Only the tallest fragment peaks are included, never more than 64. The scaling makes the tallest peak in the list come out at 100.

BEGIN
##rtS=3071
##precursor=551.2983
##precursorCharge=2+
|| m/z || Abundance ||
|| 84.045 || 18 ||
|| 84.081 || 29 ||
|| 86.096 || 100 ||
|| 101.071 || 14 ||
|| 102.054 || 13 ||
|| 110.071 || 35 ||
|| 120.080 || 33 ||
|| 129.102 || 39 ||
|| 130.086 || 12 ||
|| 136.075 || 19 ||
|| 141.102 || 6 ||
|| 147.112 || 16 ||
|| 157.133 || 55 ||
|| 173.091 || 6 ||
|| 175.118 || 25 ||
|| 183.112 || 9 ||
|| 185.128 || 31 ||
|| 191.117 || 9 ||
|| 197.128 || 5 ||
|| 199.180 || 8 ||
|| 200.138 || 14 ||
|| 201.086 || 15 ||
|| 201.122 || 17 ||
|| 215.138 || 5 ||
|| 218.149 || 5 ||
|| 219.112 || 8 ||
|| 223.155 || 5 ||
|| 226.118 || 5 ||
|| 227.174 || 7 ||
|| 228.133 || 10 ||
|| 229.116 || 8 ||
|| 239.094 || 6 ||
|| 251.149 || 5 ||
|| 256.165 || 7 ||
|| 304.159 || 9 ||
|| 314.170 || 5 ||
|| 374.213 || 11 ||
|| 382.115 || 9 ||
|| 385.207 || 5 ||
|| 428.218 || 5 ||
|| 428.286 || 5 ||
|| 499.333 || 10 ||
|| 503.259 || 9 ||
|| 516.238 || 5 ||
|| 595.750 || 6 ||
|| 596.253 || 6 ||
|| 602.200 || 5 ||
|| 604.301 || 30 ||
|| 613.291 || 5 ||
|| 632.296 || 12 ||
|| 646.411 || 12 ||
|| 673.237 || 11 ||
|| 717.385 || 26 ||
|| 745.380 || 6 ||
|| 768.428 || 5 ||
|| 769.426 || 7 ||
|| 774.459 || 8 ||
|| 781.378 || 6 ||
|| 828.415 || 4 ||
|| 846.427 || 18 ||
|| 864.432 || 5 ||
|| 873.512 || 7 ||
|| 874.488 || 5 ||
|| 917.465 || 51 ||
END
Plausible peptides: {"AIAELTEAQR": "near certain"}
Calculated monoisotopic mass: 1100.5826 Da; Mass error: -0.5 ppm; Intensity explained: 50%
Peak labels:
175.118 → y1 +R
374.213 → y3 +AQ
503.259 → y4 +E
604.301 → y5 +T
717.385 → y6 +L
846.427 → y7 +E
917.465 → y8 +A
185.128 → b2 +AI
256.165 → b3 +A
385.207 → b4 +E
828.415 → y7-H2O
157.133 → a2
173.091 → internal AE-CO
197.128 → internal LT-H2O
201.086 → internal AE
215.138 → internal LT
314.170 → internal IAE
84.045 → immonium E-H2O
86.096 → immonium L/I
101.071 → immonium Q
102.054 → immonium E

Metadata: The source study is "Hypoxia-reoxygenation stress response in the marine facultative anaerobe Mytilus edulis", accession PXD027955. In terms of species, the sample is from Mytilus edulis. Recorded for this sample: material: digestive gland mitochondria; extract: phosphoprotein enrichment; treatment: normoxic control. Proteins were digested with trypsin. The instrument in this experiment was Q Exactive.